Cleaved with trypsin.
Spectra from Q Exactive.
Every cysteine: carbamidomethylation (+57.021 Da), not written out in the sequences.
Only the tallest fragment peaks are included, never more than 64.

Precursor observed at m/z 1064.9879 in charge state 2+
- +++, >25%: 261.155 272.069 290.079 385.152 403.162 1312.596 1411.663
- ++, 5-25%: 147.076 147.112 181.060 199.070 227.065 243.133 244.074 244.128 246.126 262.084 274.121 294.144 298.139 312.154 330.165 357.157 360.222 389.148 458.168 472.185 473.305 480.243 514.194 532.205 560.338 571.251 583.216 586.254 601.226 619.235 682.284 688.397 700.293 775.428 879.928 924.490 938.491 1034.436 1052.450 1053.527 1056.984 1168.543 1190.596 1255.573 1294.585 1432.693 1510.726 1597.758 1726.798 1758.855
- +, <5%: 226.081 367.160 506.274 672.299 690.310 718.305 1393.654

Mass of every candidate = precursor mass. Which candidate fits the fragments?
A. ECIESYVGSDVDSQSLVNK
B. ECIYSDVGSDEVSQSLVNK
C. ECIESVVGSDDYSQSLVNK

Best fit: C
Matched ions (b and y): 14 for A, 10 for B and 20 for C.

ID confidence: 0.99
Assignments: [(147.11, "y1"), (261.16, "y2"), (360.22, "y3"), (473.31, "y4"), (560.34, "y5"), (688.40, "y6"), (775.43, "y7"), (938.49, "y8"), (1168.54, "y10"), (1255.57, "y11"), (1312.60, "y12"), (1411.66, "y13"), (1510.73, "y14"), (1597.76, "y15"), (1726.80, "y16"), (290.08, "b2"), (403.16, "b3"), (532.21, "b4"), (619.24, "b5"), (718.31, "b6"), (244.13, "y2-17"), (1294.59, "y12-18"), (1393.65, "y13-18"), (272.07, "b2-18"), (385.15, "b3-18"), (514.19, "b4-18"), (601.23, "b5-18"), (700.29, "b6-18"), (262.08, "a2"), (690.31, "a6"), (243.13, "IE internal"), (246.13, "CI-28 internal"), (274.12, "CI internal"), (312.15, "IES-18 internal"), (330.17, "IES internal")]